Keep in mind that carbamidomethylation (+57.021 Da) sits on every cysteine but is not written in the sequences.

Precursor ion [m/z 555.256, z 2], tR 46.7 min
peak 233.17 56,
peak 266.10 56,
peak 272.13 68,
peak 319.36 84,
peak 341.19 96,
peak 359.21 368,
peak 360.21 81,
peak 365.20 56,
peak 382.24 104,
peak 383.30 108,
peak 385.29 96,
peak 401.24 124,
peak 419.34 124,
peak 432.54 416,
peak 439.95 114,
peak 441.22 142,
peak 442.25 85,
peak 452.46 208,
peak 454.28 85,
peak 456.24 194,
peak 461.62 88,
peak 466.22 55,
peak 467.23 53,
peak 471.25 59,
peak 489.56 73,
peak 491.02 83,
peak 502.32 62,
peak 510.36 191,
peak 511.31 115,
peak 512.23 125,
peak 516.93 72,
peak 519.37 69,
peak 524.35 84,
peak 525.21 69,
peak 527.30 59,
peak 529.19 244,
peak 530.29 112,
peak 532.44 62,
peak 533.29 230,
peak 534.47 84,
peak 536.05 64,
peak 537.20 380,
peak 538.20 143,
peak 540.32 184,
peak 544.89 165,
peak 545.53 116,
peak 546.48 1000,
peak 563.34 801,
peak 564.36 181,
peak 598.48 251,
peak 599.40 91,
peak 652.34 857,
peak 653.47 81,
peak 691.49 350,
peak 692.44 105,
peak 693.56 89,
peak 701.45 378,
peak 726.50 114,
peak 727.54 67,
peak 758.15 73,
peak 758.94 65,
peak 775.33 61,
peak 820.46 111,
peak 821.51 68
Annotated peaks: y3+ +SGR at 319.36, y4+ +F at 466.22, y5+ +P at 563.34, y6+ +Q at 691.49, y7+ +E at 820.46, y8++ +T at 461.62, b4+ at 419.34, b3-H2O+ at 272.13, b4-H2O+ at 401.24, a5+ at 519.37, prec-H2O++ at 546.48, y5+ iso1 at 564.36, y6+ iso1 at 692.44, y7+ iso1 at 821.51
Best candidate: MGTEQPFSGR
Probability: 0.99
PTMs: none
Molecular formula: C46H72N14O16S
Theoretical neutral mass: 1108.4971 Da
Intensity explained: 31%
Bond coverage: 6 of 9
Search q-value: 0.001
Measured neutral mass: 1108.497 Da
Residues whose order the peaks leave open: M1-G2, S8-R10

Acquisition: The sample material stems from Myxococcus xanthus DK 1622. Recorded for this sample: strain: DK1622; material: colony cells from interaction zone; medium: CTT agar (1.5%); pairing: wild type with wild type (non-boundary); genotype: wild type. The enzyme used for digestion was trypsin. MS/MS on LTQ Orbitrap Velos, fragmentation by CID. Fragment m/z values are accurate only to about 0.5.